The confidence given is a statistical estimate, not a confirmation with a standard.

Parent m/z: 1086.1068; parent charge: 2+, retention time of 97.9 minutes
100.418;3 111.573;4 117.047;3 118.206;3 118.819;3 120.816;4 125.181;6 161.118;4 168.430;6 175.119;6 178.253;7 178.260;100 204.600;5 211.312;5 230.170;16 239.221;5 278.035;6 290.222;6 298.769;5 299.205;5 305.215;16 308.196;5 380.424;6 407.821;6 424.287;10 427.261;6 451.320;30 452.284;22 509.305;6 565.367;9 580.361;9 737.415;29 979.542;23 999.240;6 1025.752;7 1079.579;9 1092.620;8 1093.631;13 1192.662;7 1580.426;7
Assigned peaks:
tag ion: 305.215
a1: 424.287
y1: 451.320
b1: 452.284
b2: 565.367
y2: 580.361
b4: 737.415
b6: 979.542
y6: 1079.579
b7: 1092.620
y7: 1192.662
Candidates, best first: {"[TMTpro]-FLGDIEIWNQAEK[TMTpro]": "almost certain"}
Monoisotopic mass: 2170.1920 Da
Mass error: +3.3 ppm
Matched intensity: 40%
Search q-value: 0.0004
Protein match: Threonine--tRNA ligase 1, cytoplasmic (Tars1, Q9D0R2)
Protein positions: 504-516
Order taken from the database: G3-D4, I5-E6, W8-A11

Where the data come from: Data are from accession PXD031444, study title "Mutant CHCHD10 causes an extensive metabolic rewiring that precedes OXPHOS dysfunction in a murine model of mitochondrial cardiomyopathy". The sample was sourced from Mus musculus. The sample: material: heart. Digestion of the proteins employed trypsin. Instrument = Orbitrap Fusion Lumos; fragmentation = HCD.